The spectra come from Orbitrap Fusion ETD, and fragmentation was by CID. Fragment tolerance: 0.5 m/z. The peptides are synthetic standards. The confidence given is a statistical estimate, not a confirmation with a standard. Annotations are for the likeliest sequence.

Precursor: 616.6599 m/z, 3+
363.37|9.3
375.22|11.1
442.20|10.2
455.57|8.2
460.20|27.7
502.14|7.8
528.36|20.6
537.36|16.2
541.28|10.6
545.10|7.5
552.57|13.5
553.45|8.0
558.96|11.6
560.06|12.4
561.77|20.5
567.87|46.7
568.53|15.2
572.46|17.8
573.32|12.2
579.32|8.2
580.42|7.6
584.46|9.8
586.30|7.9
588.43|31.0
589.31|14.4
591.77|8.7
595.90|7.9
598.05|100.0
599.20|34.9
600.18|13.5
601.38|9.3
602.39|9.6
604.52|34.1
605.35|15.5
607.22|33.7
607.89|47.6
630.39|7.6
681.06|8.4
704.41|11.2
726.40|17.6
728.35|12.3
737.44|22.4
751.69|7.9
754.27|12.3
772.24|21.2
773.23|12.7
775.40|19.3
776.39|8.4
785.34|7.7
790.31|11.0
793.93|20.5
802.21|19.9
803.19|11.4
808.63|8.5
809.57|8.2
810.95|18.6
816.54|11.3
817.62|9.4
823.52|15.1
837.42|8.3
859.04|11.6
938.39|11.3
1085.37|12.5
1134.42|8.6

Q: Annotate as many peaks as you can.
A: 375.22 = y3, 528.36 = b9-H2O^2, 537.36 = b9^2, 561.77 = y10^2, 589.31 = y5, 630.39 = b11^2, 681.06 = b12^2, 704.41 = y6, 726.40 = b6, 728.35 = b13-H2O^2, 737.44 = b13^2, 775.40 = y7, 776.39 = y7 iso1, 793.93 = b14^2, 823.52 = b7, 837.42 = b15^2, 938.39 = y8

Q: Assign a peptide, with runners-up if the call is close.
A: HLIFSQPSYADTLISR, probability 99%